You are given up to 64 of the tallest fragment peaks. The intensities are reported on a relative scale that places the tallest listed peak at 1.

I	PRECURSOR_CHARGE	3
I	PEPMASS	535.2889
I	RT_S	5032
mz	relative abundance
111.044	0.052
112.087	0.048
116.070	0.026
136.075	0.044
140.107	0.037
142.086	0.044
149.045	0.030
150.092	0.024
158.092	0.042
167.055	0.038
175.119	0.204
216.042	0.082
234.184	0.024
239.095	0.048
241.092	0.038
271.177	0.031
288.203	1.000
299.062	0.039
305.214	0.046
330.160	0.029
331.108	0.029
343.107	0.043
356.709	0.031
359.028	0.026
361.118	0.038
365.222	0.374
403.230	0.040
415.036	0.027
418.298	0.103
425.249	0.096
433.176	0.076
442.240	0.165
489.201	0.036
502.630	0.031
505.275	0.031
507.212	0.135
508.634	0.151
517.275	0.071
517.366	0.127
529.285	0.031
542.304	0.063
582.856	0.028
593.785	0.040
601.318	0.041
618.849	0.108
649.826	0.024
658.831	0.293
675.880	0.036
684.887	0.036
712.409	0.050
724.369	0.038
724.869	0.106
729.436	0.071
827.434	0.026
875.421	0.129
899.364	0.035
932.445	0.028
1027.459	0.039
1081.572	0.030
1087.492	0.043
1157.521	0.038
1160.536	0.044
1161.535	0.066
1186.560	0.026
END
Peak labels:
* 175.119 = y1
* 288.203 = y2
* 403.230 = y3
* 729.436 = y6
* 365.222 = y6(2+)
* 1087.492 = y8
* 1186.560 = y9
* 593.785 = y9(2+)
* 418.298 = b1
* 517.366 = b2
* 875.421 = b4
* 932.445 = b5
* 601.318 = b7(2+)
* 658.831 = b8(2+)
* 158.092 = y1-NH3
* 271.177 = y2-NH3
* 542.304 = y4-NH3
* 712.409 = y6-NH3
* 356.709 = y6-NH3(2+)
* 827.434 = y7-NH3
* 649.826 = b8-H2O(2+)
* 502.630 = precursor-H3PO4(3+)
* 529.285 = precursor-H2O(3+)
* 343.107 = internal VY[+79.9663]
* 442.240 = internal DGIR
* 112.087 = R-NH3 immonium
* 136.075 = Y immonium
* 216.042 = Y(ph) immonium
* 305.214 = cleaved tag
Sequences that fit:
* [+304.2071]-LVY[+79.9663]DGIRDIR (high)
Modified residues: a TMTpro tag on the N-terminus and phosphorylation on Y3
Chemical formula: C62[13C]7H116N17[15N]2O22P
Calculated monoisotopic mass: 1602.8455 Da
Error: -0.4 ppm
Matched intensity: 65%
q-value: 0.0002
Protein: Catenin alpha-1 (CTNNA1, P35221)
Observed mass: 1602.845 Da

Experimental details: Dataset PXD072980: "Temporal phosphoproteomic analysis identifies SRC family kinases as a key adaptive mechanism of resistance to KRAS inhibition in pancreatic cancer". organism=Homo sapiens. Sample conditions: material: pancreatic cancer cells. The protease here was trypsin. Spectra were recorded on Orbitrap Exploris 480 using HCD fragmentation.